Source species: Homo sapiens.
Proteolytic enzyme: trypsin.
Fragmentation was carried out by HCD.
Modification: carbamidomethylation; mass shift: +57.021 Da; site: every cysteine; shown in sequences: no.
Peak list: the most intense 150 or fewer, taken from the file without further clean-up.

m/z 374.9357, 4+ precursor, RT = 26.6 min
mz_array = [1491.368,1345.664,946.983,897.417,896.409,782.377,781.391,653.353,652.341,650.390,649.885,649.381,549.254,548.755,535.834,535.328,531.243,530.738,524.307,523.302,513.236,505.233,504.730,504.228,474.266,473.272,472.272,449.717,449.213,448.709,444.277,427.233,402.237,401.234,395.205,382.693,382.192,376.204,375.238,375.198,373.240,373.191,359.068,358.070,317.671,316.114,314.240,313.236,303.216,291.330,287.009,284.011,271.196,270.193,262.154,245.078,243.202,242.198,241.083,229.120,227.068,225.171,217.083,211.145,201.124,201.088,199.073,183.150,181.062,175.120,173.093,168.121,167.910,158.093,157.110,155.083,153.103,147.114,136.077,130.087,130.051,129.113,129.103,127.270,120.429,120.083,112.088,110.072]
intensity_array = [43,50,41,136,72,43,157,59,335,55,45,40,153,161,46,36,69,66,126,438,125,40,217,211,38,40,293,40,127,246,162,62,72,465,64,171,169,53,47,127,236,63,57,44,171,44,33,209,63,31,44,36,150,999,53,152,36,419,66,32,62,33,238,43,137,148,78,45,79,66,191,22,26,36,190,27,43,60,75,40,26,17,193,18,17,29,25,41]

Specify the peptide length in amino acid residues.
Peptide length = 12 residues.

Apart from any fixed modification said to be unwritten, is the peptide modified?
No, none to report.

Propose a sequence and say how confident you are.
RLMAEDEEGYRK (prob. 0.99)

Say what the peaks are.
- immonium R-NH3, 112.088
- y1-H2O, 129.103
- a1, 129.113
- y1-NH3, 130.087
- immonium Y, 136.077
- y1, 147.114
- internal AE-CO, 173.093
- internal AE, 201.088
- b3 2+, 201.124
- internal ED-CO, 217.083
- internal ED-H2O, 227.068
- a2, 242.198
- a2 M+1, 243.202
- internal ED, 245.078
- y4 2+, 262.154
- b2, 270.193
- b2 M+1, 271.196
- y2, 303.216
- internal AED, 316.114
- y5-H2O 2+, 317.671
- a3, 373.240
- y6-H2O 2+, 382.192
- b3, 401.234
- b3 M+1, 402.237
- a4, 444.277
- y7 2+, 448.709
- y7 2+ M+1, 449.213
- y7 2+ M+2, 449.717
- b4, 472.272
- b4 M+1, 473.272
- y8-H2O 2+, 504.228
- y8-NH3 2+, 504.730
- y8-NH3 2+ M+1, 505.233
- y8 2+, 513.236
- y4, 523.302
- y4 M+1, 524.307
- y9 2+, 548.755
- y9 2+ M+1, 549.254
- y5, 652.341
- y6, 781.391
- y7, 896.409